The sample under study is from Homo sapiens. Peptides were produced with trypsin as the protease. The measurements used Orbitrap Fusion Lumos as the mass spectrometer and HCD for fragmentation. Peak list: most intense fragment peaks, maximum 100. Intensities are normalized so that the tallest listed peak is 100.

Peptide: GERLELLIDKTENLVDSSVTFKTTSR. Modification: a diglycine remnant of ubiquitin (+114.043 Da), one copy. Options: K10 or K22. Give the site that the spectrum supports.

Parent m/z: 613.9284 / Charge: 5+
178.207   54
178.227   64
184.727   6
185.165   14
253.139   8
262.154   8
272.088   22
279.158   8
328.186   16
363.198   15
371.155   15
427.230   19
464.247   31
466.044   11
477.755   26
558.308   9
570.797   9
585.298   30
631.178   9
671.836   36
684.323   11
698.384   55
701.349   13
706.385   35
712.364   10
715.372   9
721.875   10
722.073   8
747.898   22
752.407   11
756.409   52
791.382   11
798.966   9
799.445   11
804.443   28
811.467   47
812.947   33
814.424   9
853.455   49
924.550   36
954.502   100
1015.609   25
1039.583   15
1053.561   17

The peptide is GERLELLIDKTENLVDSSVTFK[+114.0429]TTSR, with the modification on K22. Fits K22, not K10: y11++ at 671.836, y6+ at 853.455 and y7+ at 954.502.

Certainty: secure, 99%
Identified fragments:
  262.154 y2+
  363.198 y3+
  464.247 y4+
  706.385 y5+
  853.455 y6+
  427.230 y6++
  954.502 y7+
  477.755 y7++
  1053.561 y8+
  570.797 y9++
  671.836 y11++
  585.298 b5+
  698.384 b6+
  811.467 b7+
  924.550 b8+
  1039.583 b9+
  756.409 b13++
  812.947 b14++
  712.364 y12-H2O++
  747.898 b13-NH3++
  804.443 b14-NH3++
  328.186 int LVD